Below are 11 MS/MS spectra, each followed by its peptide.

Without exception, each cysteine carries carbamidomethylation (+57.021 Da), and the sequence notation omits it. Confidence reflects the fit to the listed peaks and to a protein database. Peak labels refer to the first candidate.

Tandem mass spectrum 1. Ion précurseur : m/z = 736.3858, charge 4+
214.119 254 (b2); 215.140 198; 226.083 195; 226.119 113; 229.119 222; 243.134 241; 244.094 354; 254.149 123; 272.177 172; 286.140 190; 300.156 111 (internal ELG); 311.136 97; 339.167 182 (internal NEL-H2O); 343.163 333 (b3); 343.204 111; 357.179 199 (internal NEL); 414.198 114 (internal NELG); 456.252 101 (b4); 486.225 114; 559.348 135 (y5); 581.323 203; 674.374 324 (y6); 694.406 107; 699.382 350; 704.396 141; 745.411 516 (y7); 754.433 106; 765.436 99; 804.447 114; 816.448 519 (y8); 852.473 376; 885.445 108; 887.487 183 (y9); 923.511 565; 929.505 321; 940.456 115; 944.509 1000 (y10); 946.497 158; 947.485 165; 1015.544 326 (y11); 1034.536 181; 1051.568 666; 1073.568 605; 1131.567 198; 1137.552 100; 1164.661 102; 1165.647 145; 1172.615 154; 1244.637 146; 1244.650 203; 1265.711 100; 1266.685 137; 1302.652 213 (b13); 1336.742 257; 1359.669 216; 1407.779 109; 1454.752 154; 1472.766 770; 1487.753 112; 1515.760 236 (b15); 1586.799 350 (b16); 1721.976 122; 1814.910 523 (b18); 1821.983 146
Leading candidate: VNELGGPLAAHQDVNAIDLAGAAADAELVK (0.90)
Calculated mass: 2941.5145 Da; Matched intensity: 37%; Protein match: NAD/NADP-dependent betaine aldehyde dehydrogenase (betB1, A0ABY3Z0Z9); Residues: 214-243; Order not shown by the fragments: V1-N2, G5-D13, V14-N15, I17-D18, A26-K30

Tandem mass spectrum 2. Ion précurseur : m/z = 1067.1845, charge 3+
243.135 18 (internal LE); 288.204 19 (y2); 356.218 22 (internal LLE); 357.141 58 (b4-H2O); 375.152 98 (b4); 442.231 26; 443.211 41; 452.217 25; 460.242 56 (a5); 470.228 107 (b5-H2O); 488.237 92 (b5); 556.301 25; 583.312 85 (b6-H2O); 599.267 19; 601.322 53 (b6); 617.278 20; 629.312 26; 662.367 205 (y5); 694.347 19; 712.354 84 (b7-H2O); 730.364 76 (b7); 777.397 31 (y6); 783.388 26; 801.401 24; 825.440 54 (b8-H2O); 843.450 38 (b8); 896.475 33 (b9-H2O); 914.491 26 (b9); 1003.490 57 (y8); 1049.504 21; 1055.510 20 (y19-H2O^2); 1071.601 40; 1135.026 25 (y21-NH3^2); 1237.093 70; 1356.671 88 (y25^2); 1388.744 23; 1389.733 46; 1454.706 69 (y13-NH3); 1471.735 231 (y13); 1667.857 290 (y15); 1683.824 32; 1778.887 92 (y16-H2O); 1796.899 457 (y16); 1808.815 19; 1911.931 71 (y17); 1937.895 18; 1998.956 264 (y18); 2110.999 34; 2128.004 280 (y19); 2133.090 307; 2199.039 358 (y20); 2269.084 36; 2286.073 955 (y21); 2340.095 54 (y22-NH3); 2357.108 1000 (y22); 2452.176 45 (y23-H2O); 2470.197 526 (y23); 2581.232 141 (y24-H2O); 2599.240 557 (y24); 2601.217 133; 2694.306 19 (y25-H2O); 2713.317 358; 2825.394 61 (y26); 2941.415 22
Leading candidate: TGTDLLELASAESDEPVPSGARPEDICTIR (0.99)
Calculated mass: 3198.5351 Da; Matched intensity: 83%; Protein match: 8-demethylnovobiocic acid synthase (novL2, A0ABY3YV07); Residues: 140-169; Order not shown by the fragments: T1-D4, P16-V17, P18-R22, P23-E24, I26-T28, I29-R30

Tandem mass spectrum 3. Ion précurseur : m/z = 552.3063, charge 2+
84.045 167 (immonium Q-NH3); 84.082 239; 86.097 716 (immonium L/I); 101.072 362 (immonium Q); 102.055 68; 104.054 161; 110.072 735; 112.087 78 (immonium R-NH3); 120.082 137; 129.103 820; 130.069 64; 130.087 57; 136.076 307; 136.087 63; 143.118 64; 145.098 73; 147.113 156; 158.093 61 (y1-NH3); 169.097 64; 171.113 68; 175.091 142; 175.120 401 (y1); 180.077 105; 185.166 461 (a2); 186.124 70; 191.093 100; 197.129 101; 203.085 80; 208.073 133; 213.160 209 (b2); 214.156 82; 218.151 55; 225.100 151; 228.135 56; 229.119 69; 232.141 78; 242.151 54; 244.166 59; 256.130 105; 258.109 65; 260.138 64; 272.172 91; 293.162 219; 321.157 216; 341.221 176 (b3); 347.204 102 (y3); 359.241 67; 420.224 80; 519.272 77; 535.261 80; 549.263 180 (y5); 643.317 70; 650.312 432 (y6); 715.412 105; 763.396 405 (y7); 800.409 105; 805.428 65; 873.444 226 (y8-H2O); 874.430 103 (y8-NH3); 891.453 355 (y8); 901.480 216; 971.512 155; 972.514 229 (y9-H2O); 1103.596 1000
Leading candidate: LVQLTSDATR (0.99)
Calculated mass: 1102.5982 Da; Matched intensity: 39%; Protein match: Aminoalkylphosphonic acid N-acetyltransferase (SRIMR7_19475, A0ABY3Z1Z8); Residues: 118-127; Order not shown by the fragments: L1-V2, S6-D7, A8-T9

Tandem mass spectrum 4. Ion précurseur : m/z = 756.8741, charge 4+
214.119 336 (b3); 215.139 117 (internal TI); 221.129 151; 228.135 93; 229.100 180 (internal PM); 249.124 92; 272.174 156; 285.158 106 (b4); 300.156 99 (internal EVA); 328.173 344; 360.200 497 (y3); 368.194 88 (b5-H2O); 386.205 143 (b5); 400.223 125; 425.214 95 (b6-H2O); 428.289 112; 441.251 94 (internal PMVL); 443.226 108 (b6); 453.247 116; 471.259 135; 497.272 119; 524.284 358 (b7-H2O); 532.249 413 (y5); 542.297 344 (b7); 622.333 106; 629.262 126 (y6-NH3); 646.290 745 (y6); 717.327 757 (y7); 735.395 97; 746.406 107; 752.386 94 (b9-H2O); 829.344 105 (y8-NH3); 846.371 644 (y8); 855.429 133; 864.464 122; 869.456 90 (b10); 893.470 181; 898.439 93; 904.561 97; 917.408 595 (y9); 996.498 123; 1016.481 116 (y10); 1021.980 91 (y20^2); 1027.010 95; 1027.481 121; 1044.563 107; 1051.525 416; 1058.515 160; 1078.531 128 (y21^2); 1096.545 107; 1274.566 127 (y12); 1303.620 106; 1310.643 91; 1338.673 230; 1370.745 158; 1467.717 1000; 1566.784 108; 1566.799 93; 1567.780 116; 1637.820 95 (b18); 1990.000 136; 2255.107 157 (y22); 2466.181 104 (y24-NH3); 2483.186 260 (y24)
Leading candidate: AAAATGVPMVLSTAASHTIEEVAEANGDGQR (0.99)
Calculated mass: 3023.4618 Da; Matched intensity: 57%; Protein match: Lactate 2-monooxygenase (SRIMR7_36960, A0ABY3ZBR5); Residues: 120-150; Order not shown by the fragments: P8-M9, S12-T18, G27-D28, G29-R31

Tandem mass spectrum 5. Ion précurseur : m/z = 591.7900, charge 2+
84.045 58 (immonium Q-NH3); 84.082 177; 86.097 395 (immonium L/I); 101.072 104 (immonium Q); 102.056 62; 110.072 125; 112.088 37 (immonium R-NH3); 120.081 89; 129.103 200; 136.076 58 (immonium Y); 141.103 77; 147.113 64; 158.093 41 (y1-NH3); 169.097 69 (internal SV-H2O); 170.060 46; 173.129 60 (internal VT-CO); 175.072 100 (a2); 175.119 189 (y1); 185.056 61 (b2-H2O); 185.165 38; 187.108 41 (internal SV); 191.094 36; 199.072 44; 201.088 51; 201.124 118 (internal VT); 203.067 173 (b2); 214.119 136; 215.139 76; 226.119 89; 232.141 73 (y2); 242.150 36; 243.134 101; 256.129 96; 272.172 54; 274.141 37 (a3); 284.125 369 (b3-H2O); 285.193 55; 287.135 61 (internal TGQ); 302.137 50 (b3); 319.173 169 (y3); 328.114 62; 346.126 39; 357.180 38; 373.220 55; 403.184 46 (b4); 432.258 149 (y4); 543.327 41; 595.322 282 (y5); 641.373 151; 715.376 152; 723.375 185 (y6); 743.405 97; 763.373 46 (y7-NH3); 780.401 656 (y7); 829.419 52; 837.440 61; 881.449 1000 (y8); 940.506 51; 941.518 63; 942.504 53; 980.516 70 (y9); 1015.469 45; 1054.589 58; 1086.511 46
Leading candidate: DSVTGQYLSGR (0.99)
Calculated mass: 1181.5677 Da; Matched intensity: 63%; Protein match: UvrABC system protein A (uvrA4, A0ABY3Z8P0); Residues: 650-660; Order not shown by the fragments: D1-S2

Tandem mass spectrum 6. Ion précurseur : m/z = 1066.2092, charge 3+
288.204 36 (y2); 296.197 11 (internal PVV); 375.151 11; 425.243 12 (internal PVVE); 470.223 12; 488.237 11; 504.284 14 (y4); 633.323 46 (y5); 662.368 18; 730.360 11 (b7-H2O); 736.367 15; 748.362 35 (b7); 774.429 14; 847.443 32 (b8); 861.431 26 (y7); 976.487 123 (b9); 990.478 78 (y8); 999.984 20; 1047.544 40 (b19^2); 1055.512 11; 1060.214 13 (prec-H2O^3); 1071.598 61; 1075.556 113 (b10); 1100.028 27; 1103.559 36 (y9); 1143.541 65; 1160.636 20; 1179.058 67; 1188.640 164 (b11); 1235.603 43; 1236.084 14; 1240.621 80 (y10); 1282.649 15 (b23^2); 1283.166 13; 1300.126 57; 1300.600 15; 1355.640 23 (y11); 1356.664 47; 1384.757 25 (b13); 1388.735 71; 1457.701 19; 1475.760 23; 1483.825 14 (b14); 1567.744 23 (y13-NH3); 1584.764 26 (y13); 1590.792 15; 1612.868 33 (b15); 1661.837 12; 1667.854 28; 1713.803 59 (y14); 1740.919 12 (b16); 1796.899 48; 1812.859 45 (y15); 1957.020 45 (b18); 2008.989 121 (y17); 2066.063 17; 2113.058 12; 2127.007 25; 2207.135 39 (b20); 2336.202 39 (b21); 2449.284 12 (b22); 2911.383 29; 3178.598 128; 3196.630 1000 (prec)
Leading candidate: RQTSFAGVEVLPVVEQTDHIEIDESELR (0.99)
Calculated mass: 3195.6048 Da; Matched intensity: 71%; Protein match: Peptide chain release factor 2 (prfB, A0ABY3Z5C9); Residues: 223-250; Order not shown by the fragments: R1-G7, P12-V13, S25-E26, L27-R28

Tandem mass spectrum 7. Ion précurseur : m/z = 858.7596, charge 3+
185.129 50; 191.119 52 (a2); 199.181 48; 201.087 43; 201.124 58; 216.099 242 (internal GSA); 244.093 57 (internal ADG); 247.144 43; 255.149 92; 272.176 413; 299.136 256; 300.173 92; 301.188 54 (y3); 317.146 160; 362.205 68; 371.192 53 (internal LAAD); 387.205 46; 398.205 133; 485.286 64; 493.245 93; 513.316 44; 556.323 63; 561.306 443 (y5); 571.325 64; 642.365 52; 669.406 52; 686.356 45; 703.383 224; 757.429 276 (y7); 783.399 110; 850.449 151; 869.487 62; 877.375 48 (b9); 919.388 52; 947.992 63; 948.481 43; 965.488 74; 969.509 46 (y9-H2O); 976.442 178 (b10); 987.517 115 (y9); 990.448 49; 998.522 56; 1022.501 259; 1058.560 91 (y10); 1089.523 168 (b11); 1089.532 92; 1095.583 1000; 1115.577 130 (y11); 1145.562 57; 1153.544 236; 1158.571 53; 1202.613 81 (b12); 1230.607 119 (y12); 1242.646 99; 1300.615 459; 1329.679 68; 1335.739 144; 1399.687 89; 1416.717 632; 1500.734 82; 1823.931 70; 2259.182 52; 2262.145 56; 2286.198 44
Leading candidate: AFGSAENEAVILAADGAETPVPYGPK (0.90)
Calculated mass: 2573.2649 Da; Matched intensity: 25%; Protein match: Coenzyme A biosynthesis bifunctional protein CoaBC (coaBC, A0ABY3ZCN5); Residues: 397-422; Order not shown by the fragments: A1-A9, E18-T19, P20-V21, P22-Y23, G24-K26

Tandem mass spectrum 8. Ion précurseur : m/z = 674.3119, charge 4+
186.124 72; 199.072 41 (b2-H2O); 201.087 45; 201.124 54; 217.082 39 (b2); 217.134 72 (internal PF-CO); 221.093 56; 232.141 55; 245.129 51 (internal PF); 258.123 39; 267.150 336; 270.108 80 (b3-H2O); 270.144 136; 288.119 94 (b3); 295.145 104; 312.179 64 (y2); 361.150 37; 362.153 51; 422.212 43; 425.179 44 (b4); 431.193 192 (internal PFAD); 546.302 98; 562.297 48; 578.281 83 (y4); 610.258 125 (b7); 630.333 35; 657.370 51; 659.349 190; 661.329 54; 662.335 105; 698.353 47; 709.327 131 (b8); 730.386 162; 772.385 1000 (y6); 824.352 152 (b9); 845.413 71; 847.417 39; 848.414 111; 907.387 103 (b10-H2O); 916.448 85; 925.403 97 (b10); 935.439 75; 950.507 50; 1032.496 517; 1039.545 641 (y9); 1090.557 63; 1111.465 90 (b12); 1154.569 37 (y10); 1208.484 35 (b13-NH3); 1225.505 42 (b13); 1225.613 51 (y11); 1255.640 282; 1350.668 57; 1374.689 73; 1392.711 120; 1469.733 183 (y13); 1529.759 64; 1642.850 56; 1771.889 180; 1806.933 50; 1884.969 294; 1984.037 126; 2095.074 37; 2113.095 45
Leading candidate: DTAHGGAVDTADNPFADPGLPPHEHR (0.99)
Calculated mass: 2693.2219 Da; Matched intensity: 45%; Protein match: Cytochrome bc1 complex Rieske iron-sulfur subunit (aioB, A0ABY3Z8I0); Residues: 20-45; Order not shown by the fragments: D1-T2, G5-A7, A11-D12, P14-F15, P18-L20, H23-E24, H25-R26

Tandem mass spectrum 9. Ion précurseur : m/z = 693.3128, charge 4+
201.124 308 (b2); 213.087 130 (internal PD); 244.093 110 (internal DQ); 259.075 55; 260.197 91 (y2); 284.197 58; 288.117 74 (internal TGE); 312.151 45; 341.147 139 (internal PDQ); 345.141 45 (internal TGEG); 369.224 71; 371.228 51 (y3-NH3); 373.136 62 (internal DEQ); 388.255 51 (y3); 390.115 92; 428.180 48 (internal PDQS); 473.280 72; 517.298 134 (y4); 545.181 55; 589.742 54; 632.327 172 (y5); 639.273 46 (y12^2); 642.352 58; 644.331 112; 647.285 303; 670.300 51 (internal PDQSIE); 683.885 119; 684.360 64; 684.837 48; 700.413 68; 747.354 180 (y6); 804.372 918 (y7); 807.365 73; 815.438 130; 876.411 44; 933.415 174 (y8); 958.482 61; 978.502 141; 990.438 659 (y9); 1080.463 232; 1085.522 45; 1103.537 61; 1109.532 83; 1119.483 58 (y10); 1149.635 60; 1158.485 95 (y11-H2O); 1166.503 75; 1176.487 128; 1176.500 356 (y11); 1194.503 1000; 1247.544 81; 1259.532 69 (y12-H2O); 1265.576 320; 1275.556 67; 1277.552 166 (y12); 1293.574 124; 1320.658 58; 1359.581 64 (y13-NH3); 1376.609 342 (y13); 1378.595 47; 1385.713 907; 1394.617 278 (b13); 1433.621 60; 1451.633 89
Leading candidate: VTPDQSIEHTGDNVTGEGEGDDEQIK (0.99)
Calculated mass: 2769.2213 Da; Matched intensity: 49%; Protein match: General stress protein 16U (yceD5, A0ABY3Z090); Residues: 67-92; Order not shown by the fragments: V1-T2, P3-N13, I25-K26

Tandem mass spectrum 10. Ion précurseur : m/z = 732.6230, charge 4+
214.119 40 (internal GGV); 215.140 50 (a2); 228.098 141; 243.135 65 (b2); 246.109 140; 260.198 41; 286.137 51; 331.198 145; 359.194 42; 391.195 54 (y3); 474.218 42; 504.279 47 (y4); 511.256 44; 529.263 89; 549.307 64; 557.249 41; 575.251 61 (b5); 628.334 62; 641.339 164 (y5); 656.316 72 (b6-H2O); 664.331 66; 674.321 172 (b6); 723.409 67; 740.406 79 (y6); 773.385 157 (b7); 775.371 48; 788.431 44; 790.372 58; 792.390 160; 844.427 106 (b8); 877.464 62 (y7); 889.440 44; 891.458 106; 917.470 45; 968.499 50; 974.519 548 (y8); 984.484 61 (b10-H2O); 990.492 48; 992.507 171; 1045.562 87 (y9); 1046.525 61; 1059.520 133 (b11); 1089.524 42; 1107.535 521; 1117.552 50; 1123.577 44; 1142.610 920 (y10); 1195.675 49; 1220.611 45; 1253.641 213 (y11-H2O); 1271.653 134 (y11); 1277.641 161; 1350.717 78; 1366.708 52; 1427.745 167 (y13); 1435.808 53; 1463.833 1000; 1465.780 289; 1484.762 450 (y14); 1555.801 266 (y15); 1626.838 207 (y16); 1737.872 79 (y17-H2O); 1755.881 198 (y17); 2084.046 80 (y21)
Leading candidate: LECTAVVATGGIEAAGGVEPAPHVHLTDR (0.99)
Calculated mass: 2926.4607 Da; Matched intensity: 52%; Protein match: L-noviosyl transferase (novM2, A0ABY3YWG7); Residues: 271-299; Order not shown by the fragments: L1-E2, C3-A5, T9-G11, G17-V18, T27-R29

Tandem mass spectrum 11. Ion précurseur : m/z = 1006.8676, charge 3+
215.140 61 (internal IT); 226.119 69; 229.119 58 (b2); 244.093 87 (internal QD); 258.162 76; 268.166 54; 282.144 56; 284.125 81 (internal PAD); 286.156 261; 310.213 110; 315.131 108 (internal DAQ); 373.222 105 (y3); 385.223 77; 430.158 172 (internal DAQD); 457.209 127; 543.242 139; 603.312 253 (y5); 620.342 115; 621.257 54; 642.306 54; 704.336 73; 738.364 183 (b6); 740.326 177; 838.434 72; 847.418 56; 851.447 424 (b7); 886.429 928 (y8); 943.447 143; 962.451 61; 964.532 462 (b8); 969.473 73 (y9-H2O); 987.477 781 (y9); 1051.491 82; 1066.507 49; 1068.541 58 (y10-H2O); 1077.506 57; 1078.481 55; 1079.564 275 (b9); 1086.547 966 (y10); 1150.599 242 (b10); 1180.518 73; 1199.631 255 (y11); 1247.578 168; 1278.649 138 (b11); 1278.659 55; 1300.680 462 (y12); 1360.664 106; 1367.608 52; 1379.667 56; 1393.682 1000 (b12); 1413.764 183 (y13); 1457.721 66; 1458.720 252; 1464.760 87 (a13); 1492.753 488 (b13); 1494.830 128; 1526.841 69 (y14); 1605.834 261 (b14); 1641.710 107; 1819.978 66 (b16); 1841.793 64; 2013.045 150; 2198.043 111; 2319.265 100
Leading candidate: DLVCHLIIDAQDVLITLVTPADTEPTR (0.99)
Calculated mass: 3017.5743 Da; Matched intensity: 70%; Protein match: Mycothiol-dependent maleylpyruvate isomerase metal-binding domain-containing protein (SRIMR7_37675, A0ABY3ZCN6); Residues: 36-62; Order not shown by the fragments: D1-L2, V3-L6, P20-D22, T23-E24, P25-R27

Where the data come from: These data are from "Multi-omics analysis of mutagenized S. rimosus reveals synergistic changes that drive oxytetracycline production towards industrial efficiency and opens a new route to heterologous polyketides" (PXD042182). The origin of the sample is Streptomyces rimosus subsp. rimosus. The digestion used trypsin. Instrument = Q Exactive HF. The peak lists were processed by MaxQuant, which moves fragments of known charge to their 1+ m/z.